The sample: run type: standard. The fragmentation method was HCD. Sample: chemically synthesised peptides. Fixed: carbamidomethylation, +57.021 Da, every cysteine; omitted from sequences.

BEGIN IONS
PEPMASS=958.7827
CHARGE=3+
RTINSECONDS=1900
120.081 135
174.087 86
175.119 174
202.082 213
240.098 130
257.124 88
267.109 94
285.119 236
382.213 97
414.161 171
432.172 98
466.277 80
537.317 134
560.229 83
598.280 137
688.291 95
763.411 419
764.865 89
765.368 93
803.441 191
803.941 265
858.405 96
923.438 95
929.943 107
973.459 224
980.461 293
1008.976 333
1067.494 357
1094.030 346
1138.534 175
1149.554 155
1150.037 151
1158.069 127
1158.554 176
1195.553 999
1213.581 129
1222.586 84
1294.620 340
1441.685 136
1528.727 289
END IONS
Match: NSTEQQGLASGSSVSFVGASGCPEAYKR
Probability correct: 99%
Close rivals: -
PTMs: only the fixed ones | Matched intensity: 86% | Bond coverage: 19 of 27
Explained peaks: y(1) = 175.119 | y(3) = 466.277 | y(4) = 537.317 | y(6) = 763.411 | y(6)++ = 382.213 | y(7) = 923.438 | y(8) = 980.461 | y(9) = 1067.494 | y(10) = 1138.534 | y(11) = 1195.553 | y(11)++ = 598.280 | y(12) = 1294.620 | y(13) = 1441.685 | y(14) = 1528.727 | y(14)++ = 764.865 | y(18)++ = 929.943 | y(19)++ = 973.459 | y(20)++ = 1008.976 | y(22)++ = 1094.030 | y(23)++ = 1158.069 | b(2) = 202.082 | b(4) = 432.172 | b(5) = 560.229 | b(6) = 688.291 | b(8) = 858.405 | y(23)-NH3++ = 1149.554 | y(24)-NH3++ = 1213.581 | b(3)-H2O = 285.119 | b(4)-H2O = 414.161 | a(2) = 174.087 | internal-QQ = 257.124 | imm(F) = 120.081 | y(14)++ M+1 = 765.368